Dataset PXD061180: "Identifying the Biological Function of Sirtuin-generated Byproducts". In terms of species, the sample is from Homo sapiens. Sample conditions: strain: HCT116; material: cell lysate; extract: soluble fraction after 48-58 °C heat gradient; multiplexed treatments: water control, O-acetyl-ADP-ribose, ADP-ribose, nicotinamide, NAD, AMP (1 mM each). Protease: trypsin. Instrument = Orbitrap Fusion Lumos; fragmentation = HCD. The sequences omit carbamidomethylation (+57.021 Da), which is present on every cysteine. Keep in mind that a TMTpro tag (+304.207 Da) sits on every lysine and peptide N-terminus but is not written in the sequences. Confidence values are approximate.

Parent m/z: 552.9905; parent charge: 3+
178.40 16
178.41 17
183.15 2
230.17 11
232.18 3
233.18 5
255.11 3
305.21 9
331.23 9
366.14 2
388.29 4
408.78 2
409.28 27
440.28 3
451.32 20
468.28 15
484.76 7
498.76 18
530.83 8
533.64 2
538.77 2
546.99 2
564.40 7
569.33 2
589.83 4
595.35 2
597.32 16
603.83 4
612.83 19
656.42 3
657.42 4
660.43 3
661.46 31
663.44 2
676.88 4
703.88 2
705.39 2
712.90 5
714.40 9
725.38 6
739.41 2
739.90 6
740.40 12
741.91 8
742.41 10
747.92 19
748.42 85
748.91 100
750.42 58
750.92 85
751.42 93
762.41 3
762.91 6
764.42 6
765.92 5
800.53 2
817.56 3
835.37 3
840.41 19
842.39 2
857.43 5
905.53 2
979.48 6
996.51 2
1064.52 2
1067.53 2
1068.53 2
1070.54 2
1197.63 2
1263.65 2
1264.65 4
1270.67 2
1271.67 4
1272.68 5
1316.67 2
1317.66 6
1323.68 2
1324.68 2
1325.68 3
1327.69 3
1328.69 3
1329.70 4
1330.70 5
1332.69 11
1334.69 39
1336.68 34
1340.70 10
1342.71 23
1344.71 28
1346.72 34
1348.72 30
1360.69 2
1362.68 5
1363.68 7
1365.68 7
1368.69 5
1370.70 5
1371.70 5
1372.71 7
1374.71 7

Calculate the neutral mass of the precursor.
1655.950 Da, obtained as 3 × (m/z − 1.00728).

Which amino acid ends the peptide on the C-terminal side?
Lysine, symbol K.

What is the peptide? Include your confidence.
1. YEQDRPLK 99%

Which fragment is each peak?
y1 451.32, y2 564.40, y3 661.46, y3++ 331.23, y4 817.56, y4++ 409.28, y6++ 530.83, y7++ 595.35, b1 468.28, b2 597.32, b3 725.38, b4 840.41, b5 996.51, b5++ 498.76, b7++ 603.83, y4-NH3 800.53, b5-NH3 979.48, b6-NH3++ 538.77, a1 440.28, a2 569.33, prec-H2O+++ 546.99, tag ion 305.21

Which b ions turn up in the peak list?
b1, b2, b3, b4, b5 and b7.